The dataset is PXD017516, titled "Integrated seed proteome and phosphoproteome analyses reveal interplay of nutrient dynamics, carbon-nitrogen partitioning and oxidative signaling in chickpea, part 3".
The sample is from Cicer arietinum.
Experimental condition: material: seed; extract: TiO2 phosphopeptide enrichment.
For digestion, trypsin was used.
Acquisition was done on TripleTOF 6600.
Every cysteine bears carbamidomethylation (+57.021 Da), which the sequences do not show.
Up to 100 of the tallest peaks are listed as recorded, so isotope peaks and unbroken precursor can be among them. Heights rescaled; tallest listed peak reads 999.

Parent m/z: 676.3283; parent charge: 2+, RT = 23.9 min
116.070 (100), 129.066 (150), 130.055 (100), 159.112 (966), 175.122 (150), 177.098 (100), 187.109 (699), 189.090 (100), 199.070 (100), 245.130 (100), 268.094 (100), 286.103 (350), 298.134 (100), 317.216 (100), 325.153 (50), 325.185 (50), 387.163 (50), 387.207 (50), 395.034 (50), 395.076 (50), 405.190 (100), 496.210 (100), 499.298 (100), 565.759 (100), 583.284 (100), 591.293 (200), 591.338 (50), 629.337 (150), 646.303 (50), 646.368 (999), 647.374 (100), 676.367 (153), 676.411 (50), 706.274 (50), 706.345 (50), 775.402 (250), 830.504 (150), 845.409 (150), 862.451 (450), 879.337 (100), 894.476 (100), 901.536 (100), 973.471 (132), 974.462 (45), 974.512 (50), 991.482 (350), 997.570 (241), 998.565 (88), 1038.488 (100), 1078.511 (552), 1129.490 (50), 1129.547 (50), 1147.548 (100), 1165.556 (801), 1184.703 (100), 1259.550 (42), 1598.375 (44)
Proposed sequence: SVSSESEPFNLR
Confidence: 99%
Elemental formula: C57H90N16O22
Theoretical neutral mass: 1350.6416 Da
Intensity explained: 62%
Observed mass: 1350.642 Da
Residues whose order the peaks leave open: S1-V2, P8-L11
Fragment annotation: a2 159.11 | y1 175.12 | b2 187.11 | int PF 245.13 | y10++ 583.28 | y5-NH3 629.34 | y5 646.37 | y5 isotope 647.37 | y6 775.40 | y7-NH3 845.41 | y7 862.45 | y8-H2O 973.47 | y8-NH3 974.46 | y8 991.48 | y9 1078.51 | y10-H2O 1147.55 | y10 1165.56